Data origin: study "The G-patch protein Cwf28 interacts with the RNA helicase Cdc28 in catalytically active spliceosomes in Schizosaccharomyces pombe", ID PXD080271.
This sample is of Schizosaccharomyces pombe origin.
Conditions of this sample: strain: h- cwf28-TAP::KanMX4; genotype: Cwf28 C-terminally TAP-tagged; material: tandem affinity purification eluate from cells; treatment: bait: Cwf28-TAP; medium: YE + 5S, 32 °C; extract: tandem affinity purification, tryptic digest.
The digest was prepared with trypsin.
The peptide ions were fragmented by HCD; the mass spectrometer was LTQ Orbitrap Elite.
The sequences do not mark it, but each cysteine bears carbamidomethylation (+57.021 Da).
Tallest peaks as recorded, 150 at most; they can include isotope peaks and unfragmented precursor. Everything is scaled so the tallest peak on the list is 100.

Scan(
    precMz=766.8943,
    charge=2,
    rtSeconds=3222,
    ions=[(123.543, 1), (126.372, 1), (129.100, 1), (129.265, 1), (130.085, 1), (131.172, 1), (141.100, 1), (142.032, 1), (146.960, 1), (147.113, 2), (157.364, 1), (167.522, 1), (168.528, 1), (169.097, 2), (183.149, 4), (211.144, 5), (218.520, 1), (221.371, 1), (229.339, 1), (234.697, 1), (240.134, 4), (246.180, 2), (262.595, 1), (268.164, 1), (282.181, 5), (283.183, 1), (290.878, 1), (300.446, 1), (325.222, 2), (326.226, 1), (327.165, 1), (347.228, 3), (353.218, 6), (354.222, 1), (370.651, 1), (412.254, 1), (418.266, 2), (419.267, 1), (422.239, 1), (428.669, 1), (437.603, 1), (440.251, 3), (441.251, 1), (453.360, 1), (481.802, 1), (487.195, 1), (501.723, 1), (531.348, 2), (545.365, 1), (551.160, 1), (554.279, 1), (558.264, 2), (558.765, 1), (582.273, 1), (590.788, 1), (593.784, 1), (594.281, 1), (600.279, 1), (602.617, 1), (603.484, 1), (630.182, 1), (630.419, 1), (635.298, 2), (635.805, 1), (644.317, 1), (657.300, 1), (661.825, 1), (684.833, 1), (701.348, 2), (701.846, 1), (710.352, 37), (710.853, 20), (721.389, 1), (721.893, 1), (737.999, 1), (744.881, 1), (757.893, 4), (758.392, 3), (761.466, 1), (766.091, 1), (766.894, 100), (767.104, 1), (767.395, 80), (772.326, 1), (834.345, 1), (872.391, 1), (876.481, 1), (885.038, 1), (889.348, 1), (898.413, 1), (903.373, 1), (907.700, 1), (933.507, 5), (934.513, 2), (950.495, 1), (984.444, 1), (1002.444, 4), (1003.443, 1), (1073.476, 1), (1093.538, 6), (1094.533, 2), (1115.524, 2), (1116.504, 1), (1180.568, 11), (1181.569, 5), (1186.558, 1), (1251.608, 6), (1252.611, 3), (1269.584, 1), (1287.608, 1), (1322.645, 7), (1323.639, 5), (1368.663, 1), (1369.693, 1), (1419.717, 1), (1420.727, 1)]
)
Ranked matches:
1. LPAASCGDMVLATVK, very strong
Modified residues: only the fixed ones
Elemental formula: C65H113N17O21S2
Calculated mass: 1531.7738 Da
Intensity explained: 92%
Bonds covered: 14 of 14
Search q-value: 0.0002
Protein's organism: Schizosaccharomyces pombe
Observed mass: 1531.774 Da
Residues the ladder does not order: none
Explained peaks:
130.085 → y1-NH3
147.113 → y1
169.097 → int PA
183.149 → a2
211.144 → b2
240.134 → int PAA
246.180 → y2
282.181 → b3
283.183 → b3 iso1
325.222 → a4
326.226 → a4 iso1
327.165 → int PAAS
347.228 → y3
353.218 → b4
354.222 → b4 iso1
412.254 → a5
418.266 → y4
419.267 → y4 iso1
422.239 → b5-H2O
440.251 → b5
441.251 → b5 iso1
487.195 → int PAASC
531.348 → y5
582.273 → b6-H2O
590.788 → y11^2
600.279 → b6
630.419 → y6
657.300 → b7
661.825 → y13^2
701.348 → y14-H2O^2
701.846 → y14-H2O^2 iso1
710.352 → y14^2
710.853 → y14^2 iso1
757.893 → parent-H2O^2
758.392 → parent-H2O^2 iso1
766.894 → parent^2
767.395 → parent^2 iso1
772.326 → b8
876.481 → y8
903.373 → b9
933.507 → y9
934.513 → y9 iso1
1002.444 → b10
1003.443 → b10 iso1
1093.538 → y10
1094.533 → y10 iso1
1115.524 → b11
1180.568 → y11
1181.569 → y11 iso1
1186.558 → b12
1251.608 → y12
1252.611 → y12 iso1
1269.584 → b13-H2O
1287.608 → b13
1322.645 → y13
1323.639 → y13 iso1
1368.663 → b14-H2O